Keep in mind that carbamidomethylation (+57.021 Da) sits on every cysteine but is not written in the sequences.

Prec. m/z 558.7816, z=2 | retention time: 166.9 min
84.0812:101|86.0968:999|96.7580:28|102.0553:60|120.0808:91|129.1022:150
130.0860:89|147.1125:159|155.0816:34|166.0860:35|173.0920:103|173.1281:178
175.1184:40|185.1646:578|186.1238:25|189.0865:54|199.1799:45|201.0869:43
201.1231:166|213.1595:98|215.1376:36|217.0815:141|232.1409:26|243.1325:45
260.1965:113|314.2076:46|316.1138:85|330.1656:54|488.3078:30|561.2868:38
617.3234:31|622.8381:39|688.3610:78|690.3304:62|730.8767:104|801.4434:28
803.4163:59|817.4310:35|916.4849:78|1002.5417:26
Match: AEDLADDVLR
Match probability: 0.99
PTMs: none | Chemical formula: C46H77N13O19 | Calculated monoisotopic mass: 1115.5459 Da | Precursor mass error: +2.5 ppm | Share of listed intensity explained: 35% | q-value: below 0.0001 | Protein match: Surfeit locus protein 4 (TRIADDRAFT_20615, B3RPE1)
Assigned peaks:
86.0968 imm L/I
102.0553 imm E
173.0920 a2
175.1184 y1
201.0869 b2
316.1138 b3
617.3234 y5
688.3610 y6
801.4434 y7
Likely also present: SLIIEGEDLK, 2+, precursor 558.81. Ions: y1 147.1125, b2 201.1231, y2 260.1965, b3 314.2076, y5 561.2868, y6 690.3304, y7 803.4163

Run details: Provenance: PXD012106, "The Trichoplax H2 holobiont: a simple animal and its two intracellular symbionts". Sampled organism(s): Trichoplax sp. H2. Sample details: material: whole animals. enzyme=trypsin. For these measurements the instrument was Q Exactive and fragmentation was done by HCD.